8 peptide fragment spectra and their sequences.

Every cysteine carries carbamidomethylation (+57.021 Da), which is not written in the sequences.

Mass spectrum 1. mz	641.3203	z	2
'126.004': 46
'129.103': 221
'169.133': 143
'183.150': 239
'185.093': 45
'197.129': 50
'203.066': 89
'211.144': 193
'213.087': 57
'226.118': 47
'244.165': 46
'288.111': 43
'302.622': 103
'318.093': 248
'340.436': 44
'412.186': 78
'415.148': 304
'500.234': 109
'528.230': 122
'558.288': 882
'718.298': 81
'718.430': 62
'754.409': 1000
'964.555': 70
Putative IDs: {"SDDPLPVPANEK": 0.90}
Chemical formula: C55H88N14O21 | Calculated mass: 1280.6248 Da | Error: +0.9 ppm | Order not shown by the fragments: S1-D2, P6-V7, P8-K12
Interpreted peaks:
'126.004': 46 ?
'129.103': 221 y1-18
'169.133': 143 internal PV-28
'183.150': 239 internal PL-28
'185.093': 45 internal DP-28
'197.129': 50 internal PV
'203.066': 89 b2
'211.144': 193 internal PL
'213.087': 57 internal DP
'226.118': 47 ?
'244.165': 46 ?
'288.111': 43 ?
'302.622': 103 ?
'318.093': 248 b3
'340.436': 44 ?
'412.186': 78 internal PANE
'415.148': 304 b4
'500.234': 109 a5
'528.230': 122 b5
'558.288': 882 y5
'718.298': 81 ?
'718.430': 62 ?
'754.409': 1000 y7
'964.555': 70 y9

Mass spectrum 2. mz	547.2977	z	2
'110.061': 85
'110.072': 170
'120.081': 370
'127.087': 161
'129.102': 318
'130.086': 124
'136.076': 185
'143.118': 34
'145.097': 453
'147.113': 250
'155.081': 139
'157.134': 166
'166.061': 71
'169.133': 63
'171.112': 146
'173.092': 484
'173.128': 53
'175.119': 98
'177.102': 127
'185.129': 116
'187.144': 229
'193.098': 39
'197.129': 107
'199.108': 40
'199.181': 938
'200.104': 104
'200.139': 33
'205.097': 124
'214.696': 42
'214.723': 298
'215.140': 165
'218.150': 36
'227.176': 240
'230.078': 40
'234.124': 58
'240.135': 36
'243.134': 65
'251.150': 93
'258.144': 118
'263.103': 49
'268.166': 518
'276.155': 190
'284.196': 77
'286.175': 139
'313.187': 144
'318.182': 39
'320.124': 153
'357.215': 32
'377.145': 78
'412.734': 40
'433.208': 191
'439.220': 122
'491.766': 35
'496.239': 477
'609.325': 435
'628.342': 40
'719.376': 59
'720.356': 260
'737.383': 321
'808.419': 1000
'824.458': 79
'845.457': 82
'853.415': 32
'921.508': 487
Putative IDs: {"ATLAQLGYEK": 0.99}
Chemical formula: C49H80N12O16 | Calculated mass: 1092.5815 Da | Error: -0.6 ppm | Order not shown by the fragments: A1-T2
Interpreted peaks:
'110.061': 85 ?
'110.072': 170 ?
'120.081': 370 ?
'127.087': 161 ?
'129.102': 318 y1-18
'130.086': 124 y1-17
'136.076': 185 imm. Y
'143.118': 34 internal LG-28
'145.097': 453 a2
'147.113': 250 y1
'155.081': 139 b2-18
'157.134': 166 internal LA-28
'166.061': 71 ?
'169.133': 63 ?
'171.112': 146 internal LG
'173.092': 484 b2
'173.128': 53 ?
'175.119': 98 ?
'177.102': 127 ?
'185.129': 116 internal LA
'187.144': 229 internal TL-28
'193.098': 39 ?
'197.129': 107 internal TL-18
'199.108': 40 ?
'199.181': 938 ?
'200.104': 104 internal AQ
'200.139': 33 ?
'205.097': 124 ?
'214.696': 42 ?
'214.723': 298 ?
'215.140': 165 internal TL
'218.150': 36 ?
'227.176': 240 ?
'230.078': 40 ?
'234.124': 58 ?
'240.135': 36 ?
'243.134': 65 ?
'251.150': 93 ?
'258.144': 118 y2-18
'263.103': 49 ?
'268.166': 518 b3-18
'276.155': 190 y2
'284.196': 77 ?
'286.175': 139 b3
'313.187': 144 internal LAQ
'318.182': 39 ?
'320.124': 153 ?
'357.215': 32 b4
'377.145': 78 ?
'412.734': 40 ?
'433.208': 191 ?
'439.220': 122 y3
'491.766': 35 ?
'496.239': 477 y4
'609.325': 435 y5
'628.342': 40 ?
'719.376': 59 y6-18
'720.356': 260 y6-17
'737.383': 321 y6
'808.419': 1000 y7
'824.458': 79 ?
'845.457': 82 ?
'853.415': 32 ?
'921.508': 487 y8

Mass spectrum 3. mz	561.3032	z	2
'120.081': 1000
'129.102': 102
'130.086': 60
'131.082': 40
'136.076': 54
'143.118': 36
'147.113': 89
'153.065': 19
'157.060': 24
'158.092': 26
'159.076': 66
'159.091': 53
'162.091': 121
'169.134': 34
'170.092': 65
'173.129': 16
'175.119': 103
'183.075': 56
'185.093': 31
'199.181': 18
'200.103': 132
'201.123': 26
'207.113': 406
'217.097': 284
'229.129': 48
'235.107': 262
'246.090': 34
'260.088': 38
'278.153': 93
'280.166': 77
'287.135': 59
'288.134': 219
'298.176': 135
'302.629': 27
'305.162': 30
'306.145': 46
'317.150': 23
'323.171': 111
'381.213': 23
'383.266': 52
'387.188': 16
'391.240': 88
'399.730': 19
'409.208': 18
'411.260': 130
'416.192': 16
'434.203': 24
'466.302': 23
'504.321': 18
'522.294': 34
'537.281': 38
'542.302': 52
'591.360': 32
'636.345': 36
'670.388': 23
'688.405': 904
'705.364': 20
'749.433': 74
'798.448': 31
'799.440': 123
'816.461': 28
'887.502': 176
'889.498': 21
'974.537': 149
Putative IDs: {"FSAQPSLLMK": 0.99}
Chemical formula: C51H84N12O14S | Calculated mass: 1120.5951 Da | Error: -2.9 ppm | Order not shown by the fragments: P5-S6
Interpreted peaks:
'120.081': 1000 imm. F
'129.102': 102 y1-18
'130.086': 60 y1-17
'131.082': 40 internal SA-28
'136.076': 54 ?
'143.118': 36 ?
'147.113': 89 y1
'153.065': 19 ?
'157.060': 24 ?
'158.092': 26 ?
'159.076': 66 internal SA
'159.091': 53 ?
'162.091': 121 ?
'169.134': 34 ?
'170.092': 65 ?
'173.129': 16 internal SL-28
'175.119': 103 ?
'183.075': 56 ?
'185.093': 31 internal PS
'199.181': 18 ?
'200.103': 132 internal AQ
'201.123': 26 internal SL
'207.113': 406 a2
'217.097': 284 b2-18
'229.129': 48 ?
'235.107': 262 b2
'246.090': 34 ?
'260.088': 38 ?
'278.153': 93 y2
'280.166': 77 internal PSL-18
'287.135': 59 internal SAQ
'288.134': 219 b3-18
'298.176': 135 internal PSL
'302.629': 27 ?
'305.162': 30 ?
'306.145': 46 b3
'317.150': 23 ?
'323.171': 111 ?
'381.213': 23 ?
'383.266': 52 ?
'387.188': 16 ?
'391.240': 88 y3
'399.730': 19 y7-18^2+
'409.208': 18 ?
'411.260': 130 internal PSLL
'416.192': 16 b4-18
'434.203': 24 b4
'466.302': 23 ?
'504.321': 18 y4
'522.294': 34 ?
'537.281': 38 ?
'542.302': 52 internal PSLLM
'591.360': 32 ?
'636.345': 36 ?
'670.388': 23 ?
'688.405': 904 y6
'705.364': 20 ?
'749.433': 74 ?
'798.448': 31 y7-18
'799.440': 123 y7-17
'816.461': 28 y7
'887.502': 176 y8
'889.498': 21 ?
'974.537': 149 y9

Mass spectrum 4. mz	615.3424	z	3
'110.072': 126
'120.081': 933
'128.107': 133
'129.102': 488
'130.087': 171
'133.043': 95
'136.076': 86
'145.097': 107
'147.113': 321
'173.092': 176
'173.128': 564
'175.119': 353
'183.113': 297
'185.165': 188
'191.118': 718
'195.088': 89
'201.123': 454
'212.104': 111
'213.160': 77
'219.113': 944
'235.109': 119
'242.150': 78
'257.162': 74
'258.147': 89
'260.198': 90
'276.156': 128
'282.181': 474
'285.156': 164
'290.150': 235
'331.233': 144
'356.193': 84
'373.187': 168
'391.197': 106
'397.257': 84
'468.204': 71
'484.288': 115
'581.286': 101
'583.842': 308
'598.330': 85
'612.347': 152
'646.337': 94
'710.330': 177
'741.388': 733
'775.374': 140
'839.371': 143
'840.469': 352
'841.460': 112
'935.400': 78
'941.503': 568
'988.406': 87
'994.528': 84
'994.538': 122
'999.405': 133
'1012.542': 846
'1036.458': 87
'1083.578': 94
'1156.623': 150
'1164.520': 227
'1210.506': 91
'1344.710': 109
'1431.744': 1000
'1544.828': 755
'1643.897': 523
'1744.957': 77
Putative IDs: {"VTVISTSPGKREEAIEK": 0.99}
Chemical formula: C79H138N22O28 | Calculated mass: 1843.0051 Da | Error: +0.2 ppm | Order not shown by the fragments: T6-S7, P8-I15
Interpreted peaks:
'110.072': 126 ?
'120.081': 933 ?
'128.107': 133 ?
'129.102': 488 y1-18
'130.087': 171 y1-17
'133.043': 95 ?
'136.076': 86 ?
'145.097': 107 ?
'147.113': 321 y1
'173.092': 176 ?
'173.128': 564 a2
'175.119': 353 ?
'183.113': 297 b2-18
'185.165': 188 ?
'191.118': 718 ?
'195.088': 89 ?
'201.123': 454 b2
'212.104': 111 ?
'213.160': 77 ?
'219.113': 944 ?
'235.109': 119 ?
'242.150': 78 ?
'257.162': 74 ?
'258.147': 89 y2-18
'260.198': 90 ?
'276.156': 128 y2
'282.181': 474 b3-18
'285.156': 164 ?
'290.150': 235 ?
'331.233': 144 ?
'356.193': 84 ?
'373.187': 168 ?
'391.197': 106 ?
'397.257': 84 ?
'468.204': 71 ?
'484.288': 115 ?
'581.286': 101 ?
'583.842': 308 ?
'598.330': 85 ?
'612.347': 152 ?
'646.337': 94 ?
'710.330': 177 ?
'741.388': 733 ?
'775.374': 140 ?
'839.371': 143 ?
'840.469': 352 ?
'841.460': 112 ?
'935.400': 78 ?
'941.503': 568 ?
'988.406': 87 ?
'994.528': 84 ?
'994.538': 122 ?
'999.405': 133 ?
'1012.542': 846 ?
'1036.458': 87 ?
'1083.578': 94 ?
'1156.623': 150 y10
'1164.520': 227 ?
'1210.506': 91 ?
'1344.710': 109 y12
'1431.744': 1000 y13
'1544.828': 755 y14
'1643.897': 523 y15
'1744.957': 77 y16

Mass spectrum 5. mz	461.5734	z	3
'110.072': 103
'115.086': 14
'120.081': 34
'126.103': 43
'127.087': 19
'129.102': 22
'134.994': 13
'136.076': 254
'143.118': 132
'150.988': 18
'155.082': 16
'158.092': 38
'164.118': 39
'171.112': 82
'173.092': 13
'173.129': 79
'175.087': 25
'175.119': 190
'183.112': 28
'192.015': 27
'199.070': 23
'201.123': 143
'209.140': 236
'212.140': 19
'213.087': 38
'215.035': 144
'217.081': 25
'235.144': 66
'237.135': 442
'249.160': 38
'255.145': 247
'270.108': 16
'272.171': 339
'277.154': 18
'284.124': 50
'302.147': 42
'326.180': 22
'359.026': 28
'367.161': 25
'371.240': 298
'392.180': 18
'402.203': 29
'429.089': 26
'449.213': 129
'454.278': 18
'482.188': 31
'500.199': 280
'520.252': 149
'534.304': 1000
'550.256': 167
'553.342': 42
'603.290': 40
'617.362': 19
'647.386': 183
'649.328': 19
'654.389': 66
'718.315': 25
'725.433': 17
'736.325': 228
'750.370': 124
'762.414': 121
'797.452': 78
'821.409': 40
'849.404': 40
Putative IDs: {"HVPDATDIYVPR": 0.99}
Chemical formula: C62H95N17O19 | Calculated mass: 1381.6990 Da | Error: -0.5 ppm | Order not shown by the fragments: H1-V2, P3-D4
Interpreted peaks:
'110.072': 103 imm. H
'115.086': 14 ?
'120.081': 34 ?
'126.103': 43 ?
'127.087': 19 ?
'129.102': 22 ?
'134.994': 13 ?
'136.076': 254 imm. Y
'143.118': 132 ?
'150.988': 18 ?
'155.082': 16 internal AT-18
'158.092': 38 y1-17
'164.118': 39 ?
'171.112': 82 ?
'173.092': 13 internal AT
'173.129': 79 ?
'175.087': 25 ?
'175.119': 190 y1
'183.112': 28 ?
'192.015': 27 ?
'199.070': 23 internal TD-18
'201.123': 143 ?
'209.140': 236 a2
'212.140': 19 ?
'213.087': 38 internal PD
'215.035': 144 ?
'217.081': 25 internal TD
'235.144': 66 ?
'237.135': 442 b2
'249.160': 38 internal IY-28
'255.145': 247 y2-17
'270.108': 16 ?
'272.171': 339 y2
'277.154': 18 internal IY
'284.124': 50 internal PDA
'302.147': 42 b6-18^2+
'326.180': 22 ?
'359.026': 28 ?
'367.161': 25 ?
'371.240': 298 y3
'392.180': 18 internal DIY
'402.203': 29 ?
'429.089': 26 ?
'449.213': 129 b4
'454.278': 18 ?
'482.188': 31 ?
'500.199': 280 internal PDATD
'520.252': 149 b5
'534.304': 1000 y4
'550.256': 167 ?
'553.342': 42 ?
'603.290': 40 b6-18
'617.362': 19 ?
'647.386': 183 y5
'649.328': 19 ?
'654.389': 66 ?
'718.315': 25 b7-18
'725.433': 17 ?
'736.325': 228 b7
'750.370': 124 ?
'762.414': 121 y6
'797.452': 78 ?
'821.409': 40 a8
'849.404': 40 b8

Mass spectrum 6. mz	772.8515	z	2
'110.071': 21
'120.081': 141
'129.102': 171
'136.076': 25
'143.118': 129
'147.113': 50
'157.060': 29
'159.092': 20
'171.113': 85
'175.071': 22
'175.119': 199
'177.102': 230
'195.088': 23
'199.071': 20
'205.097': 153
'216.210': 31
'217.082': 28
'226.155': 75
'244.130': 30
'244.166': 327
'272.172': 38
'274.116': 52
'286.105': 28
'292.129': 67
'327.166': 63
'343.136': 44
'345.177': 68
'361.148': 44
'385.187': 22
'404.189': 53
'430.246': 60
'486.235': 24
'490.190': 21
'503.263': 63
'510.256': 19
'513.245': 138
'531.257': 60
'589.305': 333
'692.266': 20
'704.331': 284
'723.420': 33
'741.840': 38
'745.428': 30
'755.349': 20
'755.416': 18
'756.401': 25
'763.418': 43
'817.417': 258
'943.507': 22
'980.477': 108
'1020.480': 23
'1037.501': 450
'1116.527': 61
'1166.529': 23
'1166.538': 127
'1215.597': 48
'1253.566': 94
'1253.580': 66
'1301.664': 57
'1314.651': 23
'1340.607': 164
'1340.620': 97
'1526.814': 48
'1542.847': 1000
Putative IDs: {"GFSSEGYIDGKNDR": 0.99}
Chemical formula: C65H97N19O25 | Calculated mass: 1543.6903 Da | Error: -1.2 ppm | Order not shown by the fragments: G1-F2, G10-K11, N12-D13
Interpreted peaks:
'110.071': 21 ?
'120.081': 141 imm. F
'129.102': 171 ?
'136.076': 25 imm. Y
'143.118': 129 ?
'147.113': 50 ?
'157.060': 29 internal SS-18
'159.092': 20 ?
'171.113': 85 ?
'175.071': 22 internal SS
'175.119': 199 y1
'177.102': 230 a2
'195.088': 23 ?
'199.071': 20 internal SE-18
'205.097': 153 b2
'216.210': 31 ?
'217.082': 28 internal SE
'226.155': 75 ?
'244.130': 30 ?
'244.166': 327 ?
'272.172': 38 ?
'274.116': 52 b3-18
'286.105': 28 ?
'292.129': 67 b3
'327.166': 63 ?
'343.136': 44 ?
'345.177': 68 ?
'361.148': 44 b4-18
'385.187': 22 ?
'404.189': 53 y3
'430.246': 60 ?
'486.235': 24 ?
'490.190': 21 b5-18
'503.263': 63 ?
'510.256': 19 ?
'513.245': 138 ?
'531.257': 60 ?
'589.305': 333 y5
'692.266': 20 ?
'704.331': 284 y6
'723.420': 33 ?
'741.840': 38 ?
'745.428': 30 ?
'755.349': 20 ?
'755.416': 18 ?
'756.401': 25 ?
'763.418': 43 ?
'817.417': 258 y7
'943.507': 22 ?
'980.477': 108 y8
'1020.480': 23 y9-17
'1037.501': 450 y9
'1116.527': 61 ?
'1166.529': 23 ?
'1166.538': 127 y10
'1215.597': 48 ?
'1253.566': 94 ?
'1253.580': 66 y11
'1301.664': 57 ?
'1314.651': 23 ?
'1340.607': 164 y12
'1340.620': 97 ?
'1526.814': 48 ?
'1542.847': 1000 ?

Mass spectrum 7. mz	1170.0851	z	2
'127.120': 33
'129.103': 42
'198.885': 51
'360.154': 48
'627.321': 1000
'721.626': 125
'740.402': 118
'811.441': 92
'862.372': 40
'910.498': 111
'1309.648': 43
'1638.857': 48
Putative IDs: {"SSNAPLMTDLDGNIVAIPNPSGR": 0.90}
Chemical formula: C98H163N29O35S | Calculated mass: 2338.1587 Da | Error: -1.3 ppm | Order not shown by the fragments: S1-A4, P5-M7, T8-I14, P18-R23
Interpreted peaks:
'127.120': 33 ?
'129.103': 42 ?
'198.885': 51 ?
'360.154': 48 b4
'627.321': 1000 y6
'721.626': 125 ?
'740.402': 118 y7
'811.441': 92 y8
'862.372': 40 ?
'910.498': 111 y9
'1309.648': 43 ?
'1638.857': 48 y16

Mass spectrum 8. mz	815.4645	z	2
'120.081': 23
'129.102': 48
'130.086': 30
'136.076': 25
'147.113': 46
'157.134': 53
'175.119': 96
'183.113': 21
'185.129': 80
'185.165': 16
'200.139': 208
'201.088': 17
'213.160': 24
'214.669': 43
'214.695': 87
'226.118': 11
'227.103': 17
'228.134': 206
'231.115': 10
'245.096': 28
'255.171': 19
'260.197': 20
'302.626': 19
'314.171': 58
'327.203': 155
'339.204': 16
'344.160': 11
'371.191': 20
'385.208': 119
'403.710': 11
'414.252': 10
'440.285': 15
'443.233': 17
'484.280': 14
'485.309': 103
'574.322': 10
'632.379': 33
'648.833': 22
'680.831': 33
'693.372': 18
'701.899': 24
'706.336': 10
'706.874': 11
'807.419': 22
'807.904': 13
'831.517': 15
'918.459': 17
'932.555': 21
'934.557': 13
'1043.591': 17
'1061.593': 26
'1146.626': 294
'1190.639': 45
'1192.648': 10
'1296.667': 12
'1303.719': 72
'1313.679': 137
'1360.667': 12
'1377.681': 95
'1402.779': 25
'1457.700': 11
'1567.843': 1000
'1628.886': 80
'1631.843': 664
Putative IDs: {"NIVLEETAKFPQLK": 0.99}
Chemical formula: C75H124N18O22 | Calculated mass: 1628.9138 Da | Error: +0.4 ppm | Order not shown by the fragments: N1-I2, A8-K9, P11-Q12
Interpreted peaks:
'120.081': 23 imm. F
'129.102': 48 y1-18
'130.086': 30 y1-17
'136.076': 25 ?
'147.113': 46 y1
'157.134': 53 ?
'175.119': 96 ?
'183.113': 21 ?
'185.129': 80 ?
'185.165': 16 ?
'200.139': 208 a2
'201.088': 17 ?
'213.160': 24 ?
'214.669': 43 ?
'214.695': 87 ?
'226.118': 11 ?
'227.103': 17 ?
'228.134': 206 b2
'231.115': 10 ?
'245.096': 28 ?
'255.171': 19 ?
'260.197': 20 y2
'302.626': 19 ?
'314.171': 58 ?
'327.203': 155 b3
'339.204': 16 internal PQL
'344.160': 11 ?
'371.191': 20 ?
'385.208': 119 ?
'403.710': 11 ?
'414.252': 10 ?
'440.285': 15 b4
'443.233': 17 ?
'484.280': 14 ?
'485.309': 103 y4
'574.322': 10 ?
'632.379': 33 y5
'648.833': 22 ?
'680.831': 33 ?
'693.372': 18 ?
'701.899': 24 y12^2+
'706.336': 10 ?
'706.874': 11 ?
'807.419': 22 ?
'807.904': 13 ?
'831.517': 15 y7
'918.459': 17 ?
'932.555': 21 y8
'934.557': 13 ?
'1043.591': 17 y9-18
'1061.593': 26 y9
'1146.626': 294 ?
'1190.639': 45 y10
'1192.648': 10 ?
'1296.667': 12 ?
'1303.719': 72 y11
'1313.679': 137 ?
'1360.667': 12 ?
'1377.681': 95 ?
'1402.779': 25 y12
'1457.700': 11 ?
'1567.843': 1000 ?
'1628.886': 80 ?
'1631.843': 664 ?

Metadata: Species of origin: Brachypodium distachyon. Co-IP eluates run briefly on 12.5% SDS-PAGE, excised as single band, reduced, alkylated, in-gel trypsin digested; nanoLC on C18 PepMap 25 cm, 30 min gradient; Q Exactive HF-X top-15 DDA with HCD. For digestion, trypsin was used. Multiply charged fragments may be listed at their singly charged m/z, since the data were charge-deconvoluted.